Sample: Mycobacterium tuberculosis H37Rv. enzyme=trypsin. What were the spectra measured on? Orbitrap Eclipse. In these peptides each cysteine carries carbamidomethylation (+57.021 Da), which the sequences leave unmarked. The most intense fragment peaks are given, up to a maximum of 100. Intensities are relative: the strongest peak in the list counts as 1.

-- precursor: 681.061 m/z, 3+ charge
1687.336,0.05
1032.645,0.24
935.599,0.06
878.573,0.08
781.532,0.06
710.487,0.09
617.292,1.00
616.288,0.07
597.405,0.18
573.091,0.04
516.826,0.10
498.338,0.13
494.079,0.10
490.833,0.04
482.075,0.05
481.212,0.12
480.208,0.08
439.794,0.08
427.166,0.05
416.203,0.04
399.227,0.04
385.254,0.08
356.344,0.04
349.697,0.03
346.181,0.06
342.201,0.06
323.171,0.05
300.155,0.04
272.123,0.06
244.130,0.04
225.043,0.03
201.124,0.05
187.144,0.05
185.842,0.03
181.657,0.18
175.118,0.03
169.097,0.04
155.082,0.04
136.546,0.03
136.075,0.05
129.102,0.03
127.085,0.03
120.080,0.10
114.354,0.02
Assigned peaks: y1 175.12, y3 385.25, y4 498.34, y5 597.41, y6 710.49, y7 781.53, y8 878.57, y8^2+ 439.79, y9 935.60, y10 1032.65, y10^2+ 516.83, b3 342.20, a2 201.12, int(VDG) 272.12, int(DLA) 300.16, int(PGPA) 323.17
Top candidate: LDLAVDGPVEPGPALVLPLR (confidence 0.99)
Modifications: none | Calculated mass: 2040.1619 Da | Backbone bonds with an ion: 10 of 19 | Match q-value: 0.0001 | From protein: Oxygen sensor histidine kinase response regulator DosT (dosT, P9WGK1) | Location: 308-327 | Taxon: Mycobacterium tuberculosis